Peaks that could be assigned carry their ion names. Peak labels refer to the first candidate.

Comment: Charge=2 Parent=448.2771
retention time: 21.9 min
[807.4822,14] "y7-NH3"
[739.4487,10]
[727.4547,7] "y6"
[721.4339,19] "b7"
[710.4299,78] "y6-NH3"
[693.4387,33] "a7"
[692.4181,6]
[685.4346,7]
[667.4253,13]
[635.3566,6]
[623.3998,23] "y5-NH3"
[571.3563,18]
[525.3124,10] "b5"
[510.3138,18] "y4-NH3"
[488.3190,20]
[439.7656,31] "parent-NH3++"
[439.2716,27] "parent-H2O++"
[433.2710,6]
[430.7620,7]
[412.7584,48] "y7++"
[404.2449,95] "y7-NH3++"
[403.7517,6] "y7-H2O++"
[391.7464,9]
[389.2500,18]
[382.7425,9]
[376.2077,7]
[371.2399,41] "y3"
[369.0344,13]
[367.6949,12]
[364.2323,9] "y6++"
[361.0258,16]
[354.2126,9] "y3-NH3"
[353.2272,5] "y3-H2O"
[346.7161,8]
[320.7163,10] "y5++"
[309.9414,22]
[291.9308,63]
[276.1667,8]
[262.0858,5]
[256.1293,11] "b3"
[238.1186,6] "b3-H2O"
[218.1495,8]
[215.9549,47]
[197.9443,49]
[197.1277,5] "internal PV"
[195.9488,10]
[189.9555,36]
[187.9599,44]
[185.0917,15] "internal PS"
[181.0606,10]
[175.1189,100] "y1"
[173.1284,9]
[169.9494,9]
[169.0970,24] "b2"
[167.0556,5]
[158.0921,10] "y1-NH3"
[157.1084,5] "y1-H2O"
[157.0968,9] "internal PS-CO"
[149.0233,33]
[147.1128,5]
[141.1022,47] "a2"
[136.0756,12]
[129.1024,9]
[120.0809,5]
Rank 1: APSIRPVR
ID confidence: confident, 99%
Lower-ranked matches: nothing close
Molecular formula: C39H70N14O10; Error: -0.3 ppm; Share of listed intensity explained: 55%; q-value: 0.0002; Stretches of unproven order: I4-R5, P6-V7

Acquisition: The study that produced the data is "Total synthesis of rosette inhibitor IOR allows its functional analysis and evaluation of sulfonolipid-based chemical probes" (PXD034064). Peptides were produced with trypsin as the protease.